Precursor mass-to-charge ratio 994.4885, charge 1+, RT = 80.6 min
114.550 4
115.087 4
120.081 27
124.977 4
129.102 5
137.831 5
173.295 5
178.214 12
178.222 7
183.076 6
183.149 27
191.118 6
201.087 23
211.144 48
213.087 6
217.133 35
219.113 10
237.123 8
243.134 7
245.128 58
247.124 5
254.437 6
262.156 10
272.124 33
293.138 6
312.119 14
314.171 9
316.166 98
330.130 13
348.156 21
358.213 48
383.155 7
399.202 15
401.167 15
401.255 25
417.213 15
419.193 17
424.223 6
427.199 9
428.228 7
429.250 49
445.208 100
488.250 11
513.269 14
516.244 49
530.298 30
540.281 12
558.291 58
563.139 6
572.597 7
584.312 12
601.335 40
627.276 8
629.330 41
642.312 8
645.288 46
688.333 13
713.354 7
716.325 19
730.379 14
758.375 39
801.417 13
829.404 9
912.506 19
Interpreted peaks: 445.208 internal-PFAE | 316.166 internal-PFA | 558.291 b5+ | 516.244 internal-PFAEA | 429.250 b4+ | 211.144 b2+ | 358.213 b3+ | 645.288 internal-PFAEAE | 629.330 b6+ | 601.335 a6+ | 758.375 b7+ | 272.124 internal-AEA | 530.298 a5+ | 183.149 a2+ | 120.081 imm F | 401.255 a4+ | 348.156 y3-H2O+ | 419.193 y4-H2O+ | 401.167 internal-AEAE | 730.379 a7+ | 312.119 internal-EAE-H2O | 330.130 internal-EAE | 801.417 a8+ | 540.281 b5-H2O+ | 219.113 y2-H2O+ | 829.404 b8+ | 237.123 y2+
Proposed peptide: LPFAEAEAF - 0.99
Mods: none
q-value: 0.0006
Source protein: MAP7 domain-containing protein 1 (MAP7D1, Q3KQU3)
Protein positions: 818-826
Precursor neutral mass: 993.481 Da
Order not shown by the fragments: L1-P2

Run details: Species of origin: Homo sapiens. Sample conditions: extract: HLA-I bound peptides (immunoprecipitation). No protease step here; the peptides were measured undigested. Tandem mass spectra were obtained on Orbitrap Fusion Lumos by means of HCD fragmentation.